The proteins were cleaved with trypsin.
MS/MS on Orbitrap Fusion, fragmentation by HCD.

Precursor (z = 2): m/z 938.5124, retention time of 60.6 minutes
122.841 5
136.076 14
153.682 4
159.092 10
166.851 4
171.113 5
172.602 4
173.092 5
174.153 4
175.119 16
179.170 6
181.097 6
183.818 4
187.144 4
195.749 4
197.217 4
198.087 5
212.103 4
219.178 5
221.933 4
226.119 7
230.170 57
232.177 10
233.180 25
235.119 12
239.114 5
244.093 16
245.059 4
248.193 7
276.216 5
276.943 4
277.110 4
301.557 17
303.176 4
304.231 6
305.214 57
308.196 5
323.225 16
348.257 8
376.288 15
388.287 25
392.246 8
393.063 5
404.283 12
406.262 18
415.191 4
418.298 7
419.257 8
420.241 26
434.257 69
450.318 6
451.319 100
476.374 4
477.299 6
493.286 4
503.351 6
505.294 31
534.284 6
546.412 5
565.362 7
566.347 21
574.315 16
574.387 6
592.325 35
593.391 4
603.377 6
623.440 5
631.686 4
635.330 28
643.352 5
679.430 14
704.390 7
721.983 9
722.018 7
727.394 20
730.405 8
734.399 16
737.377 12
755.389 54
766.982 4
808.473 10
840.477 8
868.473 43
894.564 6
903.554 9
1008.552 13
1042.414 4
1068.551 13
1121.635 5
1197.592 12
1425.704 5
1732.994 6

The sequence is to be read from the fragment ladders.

From precursor m/z 938.5124 and charge 2+, the neutral mass comes to 1875.010 Da.

y ladder as read from the C-terminus, with water plus a proton (19.018) as the base:
y1 451.319: +432.301 = K(+304.21)
y2 566.347: +115.028 = D
y3 679.430: +113.083 = L/I
y4 808.473: +129.043 = E
y6 1008.552: +200.079 = a gap consistent with A + E
y7 1121.635: +113.083 = L/I
End of the y ladder to MH+: 754.38 = a stretch of undetermined residues

b series, read from the N-terminus, starting from a proton (1.007):
b1 434.257: +433.250 = E with the terminal +304.21
b2 505.294: +71.037 = A
b3 592.325: +87.031 = S
b4 755.389: +163.064 = Y
b5 868.473: +113.084 = L/I
b7 1068.551: +200.078 = a gap consistent with A + E
b8 1197.592: +129.041 = E
b10 1425.704: +228.112 = a gap consistent with D + L/I, or E + V, or M + P
Taking water and the last b ion from MH+ leaves 432.30 = K(+304.21)

Result: (tmtpro)-EASYL[200.078]ELDK(tmtpro), incomplete where a mass is shown. L stands for leucine or isoleucine, which have the same mass.

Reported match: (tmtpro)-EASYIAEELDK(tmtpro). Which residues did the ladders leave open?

AE accounts for the 200.078 gap (calc. 200.080).
Calculated mass 1875.012 Da; observed 1875.010 Da.

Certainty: firm, 99%
Fragment matches: 136.076: immonium Y, 305.214: intact tag, 406.262: a1+, 434.257: b1+, 451.319: y1+, 477.299: a2+, 505.294: b2+, 566.347: y2+, 574.315: b3-H2O+, 592.325: b3+, 679.430: y3+, 727.394: a4+, 737.377: b4-H2O+, 755.389: b4+, 808.473: y4+, 840.477: a5+, 868.473: b5+, 1008.552: y6+, 1068.551: b7+, 1121.635: y7+, 1197.592: b8+, 1425.704: b10+